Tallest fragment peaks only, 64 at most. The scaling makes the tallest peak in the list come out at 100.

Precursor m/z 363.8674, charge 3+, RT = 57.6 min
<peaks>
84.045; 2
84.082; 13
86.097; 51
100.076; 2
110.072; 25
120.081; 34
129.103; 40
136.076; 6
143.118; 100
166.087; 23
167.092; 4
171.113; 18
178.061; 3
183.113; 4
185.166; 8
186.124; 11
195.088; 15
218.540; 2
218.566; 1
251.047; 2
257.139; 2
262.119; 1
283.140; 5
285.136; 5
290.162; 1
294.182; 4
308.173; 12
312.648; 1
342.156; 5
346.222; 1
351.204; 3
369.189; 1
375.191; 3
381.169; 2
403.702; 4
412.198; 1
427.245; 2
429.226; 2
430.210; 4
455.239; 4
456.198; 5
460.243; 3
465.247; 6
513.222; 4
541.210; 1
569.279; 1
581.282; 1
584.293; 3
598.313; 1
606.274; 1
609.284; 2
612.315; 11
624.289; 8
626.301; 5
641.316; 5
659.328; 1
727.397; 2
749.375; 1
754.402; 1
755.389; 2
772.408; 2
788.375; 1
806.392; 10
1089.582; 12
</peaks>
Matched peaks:
166.087	y1 +F
294.182	y2 +K
351.204	y3 +G
465.247	y4 +N
612.315	y5 +F
749.375	y6 +H
375.191	y6 2+
806.392	y7 +G
403.702	y7 2+
460.243	y8 2+ +I
171.113	b2 +AV
143.118	a2
1089.582	precursor
167.092	GH-CO internal
186.124	GK internal
195.088	GH internal
257.139	HF-CO internal
262.119	FN internal
285.136	HF internal
308.173	IGH internal
342.156	GHF internal
455.239	IGHF internal
456.198	GHFN internal
84.082	K-NH3 immonium
86.097	L/I immonium
110.072	H immonium
120.081	F immonium
Leading candidate: AVIGHFNGKF 99%
Molecular formula: C52H76N14O12; Precursor mass error: +3.3 ppm; Bonds covered: 8 of 9; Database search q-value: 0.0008; Protein: RNA-binding motif, single-stranded-interacting protein 1 (RBMS1, P29558); Protein positions: 196-205; Protein's organism: Homo sapiens; Precursor neutral mass: 1088.580 Da; Order not shown by the fragments: A1-V2

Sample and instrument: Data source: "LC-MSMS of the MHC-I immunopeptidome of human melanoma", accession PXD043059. The specimen is from Homo sapiens. Conditions of this sample: extract: MHC class I immunoprecipitated peptides. The workflow contained no protease digestion step. Mass spectrometer: orbitrap.